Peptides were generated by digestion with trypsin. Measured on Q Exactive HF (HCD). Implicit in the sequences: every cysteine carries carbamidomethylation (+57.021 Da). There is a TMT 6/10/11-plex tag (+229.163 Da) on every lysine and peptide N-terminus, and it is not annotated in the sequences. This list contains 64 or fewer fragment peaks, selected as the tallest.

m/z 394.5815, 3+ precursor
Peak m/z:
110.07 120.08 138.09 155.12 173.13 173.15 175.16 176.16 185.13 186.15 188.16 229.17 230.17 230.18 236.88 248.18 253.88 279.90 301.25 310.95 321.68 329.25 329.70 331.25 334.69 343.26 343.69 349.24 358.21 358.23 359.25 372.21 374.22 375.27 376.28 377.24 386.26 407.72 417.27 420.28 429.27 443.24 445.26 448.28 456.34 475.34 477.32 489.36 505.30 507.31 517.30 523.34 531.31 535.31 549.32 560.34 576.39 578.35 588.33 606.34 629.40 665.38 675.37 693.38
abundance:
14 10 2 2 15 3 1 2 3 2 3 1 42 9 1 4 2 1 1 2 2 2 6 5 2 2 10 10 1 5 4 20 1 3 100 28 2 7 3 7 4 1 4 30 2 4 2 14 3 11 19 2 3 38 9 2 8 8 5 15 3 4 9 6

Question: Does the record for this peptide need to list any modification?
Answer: No modifications to list.

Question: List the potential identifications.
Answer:
  FASASIK	95%

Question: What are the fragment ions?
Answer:
| m/z | ion |
|---|---|
| 376.28 | y1 |
| 230.17 | intact tag |
| 535.31 | b3 |
| 448.28 | b2 |
| 377.24 | b1 |
| 517.30 | b3-H2O |
| 606.34 | b4 |
| 489.36 | y2 |
| 507.31 | a3 |
| 349.24 | a1 |
| 120.08 | Imm-F |
| 675.37 | b5-H2O |
| 578.35 | a4 |
| 576.39 | y3 |
| 420.28 | a2 |
| 693.38 | b5 |
| 588.33 | b4-H2O |
| 665.38 | a5 |
| 359.25 | y1-NH3 |

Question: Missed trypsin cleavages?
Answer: Count: 0.